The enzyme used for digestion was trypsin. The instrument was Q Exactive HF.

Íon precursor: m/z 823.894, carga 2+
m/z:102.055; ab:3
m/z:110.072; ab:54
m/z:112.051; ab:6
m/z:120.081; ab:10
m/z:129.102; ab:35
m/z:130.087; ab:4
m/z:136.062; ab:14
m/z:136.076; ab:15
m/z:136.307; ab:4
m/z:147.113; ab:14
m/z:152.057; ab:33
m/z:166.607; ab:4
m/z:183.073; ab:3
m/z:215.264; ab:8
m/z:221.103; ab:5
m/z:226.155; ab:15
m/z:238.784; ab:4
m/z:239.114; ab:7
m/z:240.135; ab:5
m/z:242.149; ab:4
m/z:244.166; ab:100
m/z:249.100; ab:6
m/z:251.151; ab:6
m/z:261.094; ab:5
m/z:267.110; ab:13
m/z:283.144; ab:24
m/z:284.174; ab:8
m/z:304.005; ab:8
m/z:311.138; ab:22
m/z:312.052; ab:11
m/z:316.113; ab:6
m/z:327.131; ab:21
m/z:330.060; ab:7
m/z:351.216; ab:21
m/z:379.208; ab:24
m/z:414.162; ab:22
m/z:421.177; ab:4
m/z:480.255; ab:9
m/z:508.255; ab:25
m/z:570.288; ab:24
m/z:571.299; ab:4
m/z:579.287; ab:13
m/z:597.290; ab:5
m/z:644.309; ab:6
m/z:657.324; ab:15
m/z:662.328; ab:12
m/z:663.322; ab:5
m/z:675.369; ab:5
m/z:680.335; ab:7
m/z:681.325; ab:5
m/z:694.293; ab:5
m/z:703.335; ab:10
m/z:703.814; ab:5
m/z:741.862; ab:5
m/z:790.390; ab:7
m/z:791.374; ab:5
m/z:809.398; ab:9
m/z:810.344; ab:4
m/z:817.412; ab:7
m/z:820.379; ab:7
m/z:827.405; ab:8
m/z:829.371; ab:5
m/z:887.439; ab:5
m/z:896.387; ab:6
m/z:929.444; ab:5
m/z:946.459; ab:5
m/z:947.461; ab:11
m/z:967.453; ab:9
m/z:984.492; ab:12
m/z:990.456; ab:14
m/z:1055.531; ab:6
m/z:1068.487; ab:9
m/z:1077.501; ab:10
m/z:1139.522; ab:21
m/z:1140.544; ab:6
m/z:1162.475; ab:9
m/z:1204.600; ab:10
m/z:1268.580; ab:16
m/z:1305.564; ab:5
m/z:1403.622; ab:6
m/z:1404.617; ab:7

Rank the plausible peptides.
GALHEATFYSPNDPK (99%)

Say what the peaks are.
147.11 y1+ +K
244.17 y2+ +P
570.29 y5+ +PND
657.32 y6+ +S
820.38 y7+ +Y
967.45 y8+ +F
1068.49 y9+ +T
1139.52 y10+ +A
1268.58 y11+ +E
242.15 b3+ +GAL
379.21 b4+ +H
508.26 b5+ +E
579.29 b6+ +A
680.34 b7+ +T
827.41 b8+ +F
990.46 b9+ +Y
1077.50 b10+ +S
1403.62 b13+ +PND
129.10 y1-H2O+
130.09 y1-NH3+
226.16 y2-H2O+
662.33 b7-H2O+
809.40 b8-H2O+
351.22 a4+
480.26 a5+
239.11 HE-CO internal
249.10 HE-H2O internal
251.15 LH internal
267.11 HE internal
283.14 FY-CO internal
311.14 FY internal
327.13 PND internal
414.16 SPND internal
102.06 imm. E
110.07 imm. H
120.08 imm. F
136.08 imm. Y
1404.62 b13+ isotope

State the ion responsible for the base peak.
That peak, m/z 244.166, is y2+: the last 2 residues (PK), charge 1+.